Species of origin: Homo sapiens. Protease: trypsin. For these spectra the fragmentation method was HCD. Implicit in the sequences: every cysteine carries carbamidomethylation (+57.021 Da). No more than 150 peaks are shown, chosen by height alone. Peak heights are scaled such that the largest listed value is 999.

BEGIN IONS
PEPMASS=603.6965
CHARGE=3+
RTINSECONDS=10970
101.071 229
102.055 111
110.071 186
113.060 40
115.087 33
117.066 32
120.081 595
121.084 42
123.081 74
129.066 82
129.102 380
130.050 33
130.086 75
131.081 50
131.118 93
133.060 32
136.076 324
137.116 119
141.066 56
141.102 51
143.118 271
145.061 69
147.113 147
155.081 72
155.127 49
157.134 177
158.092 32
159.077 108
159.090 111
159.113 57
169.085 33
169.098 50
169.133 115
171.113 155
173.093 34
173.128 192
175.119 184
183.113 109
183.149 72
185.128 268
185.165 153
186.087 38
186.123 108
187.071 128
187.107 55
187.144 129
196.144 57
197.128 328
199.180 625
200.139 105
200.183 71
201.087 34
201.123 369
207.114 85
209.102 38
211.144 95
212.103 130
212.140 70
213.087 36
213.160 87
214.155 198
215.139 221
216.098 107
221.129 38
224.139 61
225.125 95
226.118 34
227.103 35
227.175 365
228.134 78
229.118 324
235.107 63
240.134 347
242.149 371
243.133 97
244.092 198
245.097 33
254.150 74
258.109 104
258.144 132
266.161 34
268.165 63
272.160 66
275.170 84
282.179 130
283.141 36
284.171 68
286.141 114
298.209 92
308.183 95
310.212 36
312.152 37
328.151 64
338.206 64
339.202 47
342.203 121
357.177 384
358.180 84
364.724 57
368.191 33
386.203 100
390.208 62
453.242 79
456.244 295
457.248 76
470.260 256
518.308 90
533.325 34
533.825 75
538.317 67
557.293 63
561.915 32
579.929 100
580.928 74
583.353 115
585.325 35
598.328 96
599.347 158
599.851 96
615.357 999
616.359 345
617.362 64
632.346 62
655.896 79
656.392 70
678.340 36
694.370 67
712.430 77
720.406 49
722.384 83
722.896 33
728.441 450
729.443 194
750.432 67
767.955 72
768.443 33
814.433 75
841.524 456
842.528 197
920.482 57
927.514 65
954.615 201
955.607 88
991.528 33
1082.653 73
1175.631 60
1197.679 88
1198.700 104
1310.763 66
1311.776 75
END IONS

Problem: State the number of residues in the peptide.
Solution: It contains 16 residues.

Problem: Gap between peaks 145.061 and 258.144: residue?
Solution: That is a gap of 113.083, so it matches leucine or isoleucine (L/I) (residue mass 113.084).

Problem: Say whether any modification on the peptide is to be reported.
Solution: No modifications to list.

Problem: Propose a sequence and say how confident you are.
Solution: GSLQILDQLLLPKQSR, near certain

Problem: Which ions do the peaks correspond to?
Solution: 175.119 = y1, 390.208 = y3, 518.308 = y4, 615.357 = y5, 308.183 = y5++, 728.441 = y6, 364.724 = y6++, 841.524 = y7, 954.615 = y8, 1082.653 = y9, 1197.679 = y10, 599.347 = y10++, 1310.763 = y11, 655.896 = y11++, 712.430 = y12++, 145.061 = b2, 258.144 = b3, 386.203 = b4, 158.092 = y1-NH3, 598.328 = y5-NH3, 533.325 = y9-NH3++, 767.955 = y13-NH3++, 240.134 = b3-H2O, 368.191 = b4-H2O, 117.066 = a2, 342.203 = ILD internal, 357.177 = LDQ internal, 470.260 = QILD internal, 101.071 = immonium Q, 358.180 = LDQ internal 13C, 599.851 = y10++ 13C, 616.359 = y5 13C, 617.362 = y5 13C2, 656.392 = y11++ 13C, 729.443 = y6 13C, 842.528 = y7 13C, 1311.776 = y11 13C

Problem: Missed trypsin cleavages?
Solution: Cleavage did not occur after K13; the total is 1.

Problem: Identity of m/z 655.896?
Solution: Identity of m/z 655.896: y11++ - the last 11 residues (LDQLLLPKQSR), charge 2+.

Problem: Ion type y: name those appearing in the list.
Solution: y1, y3, y4, y5, y6, y7, y8, y9, y10, y11 and y12.